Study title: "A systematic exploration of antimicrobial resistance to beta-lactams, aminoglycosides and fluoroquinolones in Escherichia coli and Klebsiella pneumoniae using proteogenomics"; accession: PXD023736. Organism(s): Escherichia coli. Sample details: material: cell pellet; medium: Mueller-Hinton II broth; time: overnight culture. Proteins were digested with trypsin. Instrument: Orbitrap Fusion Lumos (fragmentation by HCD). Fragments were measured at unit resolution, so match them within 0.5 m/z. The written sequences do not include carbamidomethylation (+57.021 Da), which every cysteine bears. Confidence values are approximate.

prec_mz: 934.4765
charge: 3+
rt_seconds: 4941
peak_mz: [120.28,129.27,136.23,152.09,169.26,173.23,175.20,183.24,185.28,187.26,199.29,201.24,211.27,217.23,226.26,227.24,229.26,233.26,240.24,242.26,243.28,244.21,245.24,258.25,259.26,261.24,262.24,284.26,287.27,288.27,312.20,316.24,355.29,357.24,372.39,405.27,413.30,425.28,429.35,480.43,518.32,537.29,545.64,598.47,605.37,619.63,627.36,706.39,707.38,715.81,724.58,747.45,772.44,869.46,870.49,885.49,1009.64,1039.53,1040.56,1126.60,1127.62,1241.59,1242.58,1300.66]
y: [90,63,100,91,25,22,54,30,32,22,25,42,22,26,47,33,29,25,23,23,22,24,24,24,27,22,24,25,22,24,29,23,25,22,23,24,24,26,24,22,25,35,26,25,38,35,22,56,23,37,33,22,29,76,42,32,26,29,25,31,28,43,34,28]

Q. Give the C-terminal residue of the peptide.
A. Arginine, written R.

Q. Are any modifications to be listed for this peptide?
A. Reportable modification: yes; cyclisation to pyroglutamate on the N-terminus.

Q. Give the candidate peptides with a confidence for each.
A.
  [Gln->pyro-Glu]-QVPQAQHISLTNFLDSGLYTSLTER	99%

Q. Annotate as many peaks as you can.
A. y1 = 175.20 | y3 = 405.27 | y4 = 518.32 | y5 = 605.37 | y6 = 706.39 | y7 = 869.46 | y9 = 1039.53 | y10 = 1126.60 | y11 = 1241.59 | b2 = 211.27 | b7 = 772.44 | b8 = 885.49 | b12 = 1300.66 | b13^2 = 724.58 | immonium F = 120.28 | immonium Y = 136.23 | y6+i = 707.38 | y7+i = 870.49 | y9+i = 1040.56 | y10+i = 1127.62 | y11+i = 1242.58

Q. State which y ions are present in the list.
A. y1, y3, y4, y5, y6, y7, y9, y10 and y11.

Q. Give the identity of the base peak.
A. That peak, m/z 136.23, is immonium Y: the immonium ion of tyrosine.